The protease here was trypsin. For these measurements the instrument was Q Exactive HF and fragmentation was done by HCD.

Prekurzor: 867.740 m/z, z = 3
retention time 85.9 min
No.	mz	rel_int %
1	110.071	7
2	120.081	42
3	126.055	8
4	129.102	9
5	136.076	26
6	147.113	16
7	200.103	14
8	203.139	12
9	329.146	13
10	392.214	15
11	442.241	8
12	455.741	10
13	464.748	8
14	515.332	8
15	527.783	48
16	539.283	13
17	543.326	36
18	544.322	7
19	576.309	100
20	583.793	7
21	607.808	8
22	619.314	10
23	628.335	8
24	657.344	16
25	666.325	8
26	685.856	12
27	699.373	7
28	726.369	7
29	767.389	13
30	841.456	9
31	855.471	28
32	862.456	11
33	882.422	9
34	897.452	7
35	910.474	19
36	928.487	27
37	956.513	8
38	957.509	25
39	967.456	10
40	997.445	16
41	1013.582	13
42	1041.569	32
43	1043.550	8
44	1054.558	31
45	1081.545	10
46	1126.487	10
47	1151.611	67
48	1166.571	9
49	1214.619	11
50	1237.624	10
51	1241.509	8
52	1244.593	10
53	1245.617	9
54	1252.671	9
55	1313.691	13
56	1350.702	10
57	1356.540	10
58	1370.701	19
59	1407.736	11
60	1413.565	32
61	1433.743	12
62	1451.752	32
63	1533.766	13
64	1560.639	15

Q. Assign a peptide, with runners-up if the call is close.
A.
  IRSSVPSGGSLFGDDEDDDLFSSAK	0.99

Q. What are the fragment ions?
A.
147.11  y1
392.21  y4
539.28  y5
767.39  y7
882.42  y8
997.45  y9
1126.49  y10
1241.51  y11
1356.54  y12
1413.57  y13
1560.64  y14
543.33  b5
841.46  b9
928.49  b10
464.75  b10^2
1041.57  b11
129.10  y1-18
910.47  b10-18
455.74  b10-18^2
515.33  a5
120.08  Imm-F

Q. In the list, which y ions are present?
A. y1, y4, y5, y7, y8, y9, y10, y11, y12, y13 and y14.